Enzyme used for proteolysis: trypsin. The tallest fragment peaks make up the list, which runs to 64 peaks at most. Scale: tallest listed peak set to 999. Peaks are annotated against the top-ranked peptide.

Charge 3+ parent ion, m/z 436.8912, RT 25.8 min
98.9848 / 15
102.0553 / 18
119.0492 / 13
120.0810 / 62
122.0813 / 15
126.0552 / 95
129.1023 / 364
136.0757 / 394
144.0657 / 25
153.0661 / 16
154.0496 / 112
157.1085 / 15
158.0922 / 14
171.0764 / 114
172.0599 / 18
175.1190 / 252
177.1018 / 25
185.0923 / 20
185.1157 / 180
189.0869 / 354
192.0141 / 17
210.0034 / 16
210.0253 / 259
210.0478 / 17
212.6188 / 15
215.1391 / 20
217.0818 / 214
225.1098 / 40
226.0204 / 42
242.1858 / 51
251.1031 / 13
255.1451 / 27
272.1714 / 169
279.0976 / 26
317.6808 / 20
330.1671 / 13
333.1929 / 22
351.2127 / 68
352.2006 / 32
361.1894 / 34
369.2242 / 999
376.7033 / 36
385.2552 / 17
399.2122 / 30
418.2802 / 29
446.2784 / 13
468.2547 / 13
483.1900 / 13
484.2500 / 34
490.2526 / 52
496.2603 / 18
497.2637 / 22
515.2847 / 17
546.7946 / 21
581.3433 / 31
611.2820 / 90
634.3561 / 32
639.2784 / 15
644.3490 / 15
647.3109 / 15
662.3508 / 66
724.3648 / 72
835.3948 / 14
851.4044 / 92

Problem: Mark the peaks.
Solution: y1 = 175.1190, y2 = 272.1714, y3 = 369.2242, y3++ = 185.1157, y4 = 484.2500, y5 = 647.3109, y7 = 851.4044, y8++ = 490.2526, y9++ = 546.7946, b2 = 217.0818, b3 = 330.1671, b5 = 515.2847, b6 = 662.3508, y1-H2O = 157.1085, y1-NH3 = 158.0922, y2-NH3 = 255.1451, y3-H2O = 351.2127, y3-NH3 = 352.2006, a2 = 189.0869, a6 = 634.3561, internal-IK = 242.1858, internal-YD-CO = 251.1031, internal-YD = 279.0976, internal-KGF = 333.1929, internal-IKGF = 446.2784, internal-GFYD = 483.1900, E immonium = 102.0553, F immonium = 120.0810, Y immonium = 136.0757

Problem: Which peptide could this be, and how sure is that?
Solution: SEIKGFYDPPR 99%

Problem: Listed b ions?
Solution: b2, b3, b5 and b6.

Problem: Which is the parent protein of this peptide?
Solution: Heterogeneous nuclear ribonucleoprotein H3 (HNRNPH3, P31942), residues 94 to 104.

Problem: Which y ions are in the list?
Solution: y1, y2, y3, y4, y5, y7, y8 and y9.